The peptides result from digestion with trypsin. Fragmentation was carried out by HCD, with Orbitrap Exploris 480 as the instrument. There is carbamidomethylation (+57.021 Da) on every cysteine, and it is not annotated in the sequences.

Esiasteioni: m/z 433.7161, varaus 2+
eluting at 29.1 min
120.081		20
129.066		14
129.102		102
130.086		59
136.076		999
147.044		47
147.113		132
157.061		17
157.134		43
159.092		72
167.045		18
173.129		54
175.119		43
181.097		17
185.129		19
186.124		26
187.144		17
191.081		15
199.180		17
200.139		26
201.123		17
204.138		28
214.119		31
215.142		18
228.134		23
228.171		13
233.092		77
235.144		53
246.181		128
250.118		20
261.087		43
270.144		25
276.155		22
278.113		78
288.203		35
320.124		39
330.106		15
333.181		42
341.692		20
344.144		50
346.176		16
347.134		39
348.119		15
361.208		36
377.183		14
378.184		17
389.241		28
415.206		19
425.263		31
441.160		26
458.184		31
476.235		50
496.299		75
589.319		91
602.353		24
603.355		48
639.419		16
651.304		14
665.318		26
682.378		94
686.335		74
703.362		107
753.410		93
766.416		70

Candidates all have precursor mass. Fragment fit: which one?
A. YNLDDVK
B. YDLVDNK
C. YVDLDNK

Option A. b and y ion matches: 7 for A, 2 for B and 2 for C.

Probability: 0.99
Interpreted peaks: 129.102 is y1-H2O+, 130.086 is y1-NH3+, 136.076 is imm. Y, 147.113 is y1+, 200.139 is int NL-CO, 228.134 is int NL, 228.171 is y2-H2O+, 246.181 is y2+, 250.118 is a2+, 261.087 is b2-NH3+, 278.113 is b2+, 344.144 is int LDD, 361.208 is y3+, 476.235 is y4+, 589.319 is y5+, 686.335 is y6-NH3+, 703.362 is y6+